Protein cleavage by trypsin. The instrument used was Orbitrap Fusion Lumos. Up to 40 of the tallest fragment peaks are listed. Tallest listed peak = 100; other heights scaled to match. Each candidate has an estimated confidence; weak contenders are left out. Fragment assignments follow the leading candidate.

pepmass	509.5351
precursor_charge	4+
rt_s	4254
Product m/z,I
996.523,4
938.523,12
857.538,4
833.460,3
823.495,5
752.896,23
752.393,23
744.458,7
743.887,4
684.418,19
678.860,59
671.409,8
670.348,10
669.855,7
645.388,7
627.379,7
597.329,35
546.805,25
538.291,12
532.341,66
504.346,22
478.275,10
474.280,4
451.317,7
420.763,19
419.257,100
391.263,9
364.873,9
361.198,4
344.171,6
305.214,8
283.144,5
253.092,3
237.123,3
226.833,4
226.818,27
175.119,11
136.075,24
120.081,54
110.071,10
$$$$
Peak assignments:
175.119,y1
361.198,y2
474.280,y3
684.418,y5
420.763,y6^2+
478.275,y7^2+
546.805,y8^2+
364.873,y8^3+
597.329,y9^2+
678.860,y10^2+
752.393,y11^2+
419.257,b1
532.341,b2
344.171,y2-NH3
823.495,y6-NH3
938.523,y7-NH3
538.291,y8-NH3^2+
669.855,y10-H2O^2+
670.348,y10-NH3^2+
743.887,y11-NH3^2+
391.263,a1
504.346,a2
253.092,internal HD
110.071,imm. H
120.081,imm. F
136.075,imm. Y
305.214,intact tag
752.896,y11^2+ isotope
Peptide candidates:
* [+304.2071]-NIFYTHDRPLLWR | confident
PTMs: a TMTpro tag on the N-terminus; Molecular formula: C90[13C]7H144N24[15N]2O22; Monoisotopic mass: 2034.1124 Da; Error: -0.5 ppm; Cleavages seen: 11 of 12